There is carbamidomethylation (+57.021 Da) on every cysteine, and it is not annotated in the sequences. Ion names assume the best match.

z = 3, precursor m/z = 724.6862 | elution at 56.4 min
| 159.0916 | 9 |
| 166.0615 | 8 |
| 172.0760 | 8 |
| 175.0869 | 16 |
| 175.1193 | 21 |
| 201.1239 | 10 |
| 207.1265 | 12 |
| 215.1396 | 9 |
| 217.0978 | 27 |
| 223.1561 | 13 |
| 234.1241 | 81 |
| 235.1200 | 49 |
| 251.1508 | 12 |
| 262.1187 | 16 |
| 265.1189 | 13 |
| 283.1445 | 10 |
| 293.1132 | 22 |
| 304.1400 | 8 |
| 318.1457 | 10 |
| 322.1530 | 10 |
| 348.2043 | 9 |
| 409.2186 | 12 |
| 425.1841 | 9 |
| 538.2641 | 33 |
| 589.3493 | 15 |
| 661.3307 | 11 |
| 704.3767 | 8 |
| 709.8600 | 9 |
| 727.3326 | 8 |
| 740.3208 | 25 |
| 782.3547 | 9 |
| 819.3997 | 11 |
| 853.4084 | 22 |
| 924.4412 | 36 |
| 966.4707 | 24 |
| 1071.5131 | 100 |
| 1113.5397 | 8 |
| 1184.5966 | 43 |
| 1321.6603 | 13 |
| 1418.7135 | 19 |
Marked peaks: 175.1193 y1; 201.1239 int LS; 207.1265 int PH-CO; 223.1561 int HI-CO; 234.1241 a2; 235.1200 int PH; 251.1508 int HI; 262.1187 b2; 265.1189 int YE-CO; 293.1132 int YE; 304.1400 int SPH-H2O; 318.1457 y5-H2O++; 322.1530 int SPH; 348.2043 int PHI; 409.2186 y3; 425.1841 b3; 538.2641 y4; 661.3307 y11++; 709.8600 y12++; 740.3208 y6; 853.4084 y7; 924.4412 y8; 1071.5131 y9; 1184.5966 y10; 1321.6603 y11; 1418.7135 y12
Peptide: NFYELSPHIFALSDEAYR
Certainty: 99%
Alternative assignments: none
Modified residues: none | Precursor error: +2.0 ppm | Backbone bonds with an ion: 12 of 17 | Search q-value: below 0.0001 | Protein: Unconventional myosin-Ib (MYO1B, O43795) | Location: 76-93 | Residues the ladder does not order: N1-F2, E4-S6, S13-D14, A16-Y17

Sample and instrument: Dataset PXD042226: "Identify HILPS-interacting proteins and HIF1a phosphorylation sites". Source organism: Homo sapiens. Experimental condition: material: in vitro kinase reaction (recombinant GST-HIF1a); treatment: kinase: PLK1 T210D (active). The digest was prepared with trypsin. Instrument: Q Exactive (fragmentation by HCD).